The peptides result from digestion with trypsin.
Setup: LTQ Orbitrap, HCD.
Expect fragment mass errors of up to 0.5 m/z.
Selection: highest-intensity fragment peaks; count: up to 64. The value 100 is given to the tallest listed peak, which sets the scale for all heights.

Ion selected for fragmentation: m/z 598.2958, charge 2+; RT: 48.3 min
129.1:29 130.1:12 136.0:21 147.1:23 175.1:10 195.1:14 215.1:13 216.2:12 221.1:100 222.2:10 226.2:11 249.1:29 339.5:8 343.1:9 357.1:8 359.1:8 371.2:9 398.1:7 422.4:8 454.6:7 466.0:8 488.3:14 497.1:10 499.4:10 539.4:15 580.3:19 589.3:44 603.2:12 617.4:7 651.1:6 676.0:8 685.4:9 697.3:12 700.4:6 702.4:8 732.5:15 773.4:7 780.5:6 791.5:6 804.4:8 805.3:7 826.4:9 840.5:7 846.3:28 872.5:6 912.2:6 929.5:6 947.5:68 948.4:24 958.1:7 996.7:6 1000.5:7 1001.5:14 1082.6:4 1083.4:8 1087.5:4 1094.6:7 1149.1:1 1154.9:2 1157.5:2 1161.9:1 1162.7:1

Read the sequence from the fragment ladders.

The neutral mass of the precursor (m/z 598.2958, 2+) is 1194.577 Da.

y series, reading in from the C-terminus, initial value water plus a proton (19.018):
y1 147.1: +128.1 = K/Q
y3 359.1: +212.0 = possibly D + P, or L/I + V
y5 603.2: +244.1 = possibly D + E, or F + P, or L/I + M, or M(+15.99) + P
y6 732.5: +129.3 = E
y7 846.3: +113.8 = N
y8 947.5: +101.2 = T
y9 1094.6: +147.1 = F
Delta mass, final y ion to intact peptide (MH+): 101.0 = T

Partial sequence: TFTNE[gap 244.1][gap 212.0](K/Q).

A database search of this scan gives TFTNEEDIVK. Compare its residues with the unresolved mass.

244.1 Da is ED, whose residues add up to 244.070.
212.0 Da is IV, whose residues add up to 212.152.
The whole peptide comes to 1194.577 Da, against 1194.577 measured.

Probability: 0.99
Labelled peaks: 147.1 is y1, 359.1 is y3, 603.2 is y5, 732.5 is y6, 846.3 is y7, 947.5 is y8, 1094.6 is y9, 249.1 is b2, 129.1 is y1-18, 929.5 is y8-18, 221.1 is a2, 589.3 is precursor-18^2+, 948.4 is y8 M+1